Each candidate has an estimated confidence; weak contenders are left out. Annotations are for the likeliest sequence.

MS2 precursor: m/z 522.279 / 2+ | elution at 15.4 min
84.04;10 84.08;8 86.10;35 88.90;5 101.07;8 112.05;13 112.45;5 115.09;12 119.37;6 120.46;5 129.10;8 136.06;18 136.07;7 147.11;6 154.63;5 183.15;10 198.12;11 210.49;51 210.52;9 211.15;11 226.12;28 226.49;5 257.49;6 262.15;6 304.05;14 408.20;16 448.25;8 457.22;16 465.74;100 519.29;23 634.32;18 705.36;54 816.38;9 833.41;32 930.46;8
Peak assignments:
y2	262.15
y4	448.25
y5	519.29
y6	634.32
y7	705.36
y8	833.41
y9	930.46
y9 2+	465.74
b2	211.15
y8-NH3	816.38
y8-H2O 2+	408.20
y9-NH3 2+	457.22
a2	183.15
int(PQ-CO)	198.12
int(PQ)	226.12
imm(Q-NH3)	84.04
imm(L/I)	86.10
imm(Q)	101.07
Best candidate: IPQADASVSR, 99%
Modifications: none | Elemental formula: C43H74N14O16 | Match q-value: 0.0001 | Neutral mass: 1042.543 Da | Residues whose order the peaks leave open: S7-V8, S9-R10

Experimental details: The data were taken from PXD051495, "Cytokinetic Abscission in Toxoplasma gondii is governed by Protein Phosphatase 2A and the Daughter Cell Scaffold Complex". Biological source: Toxoplasma gondii. The digestion used trypsin. MS used: Q Exactive HF.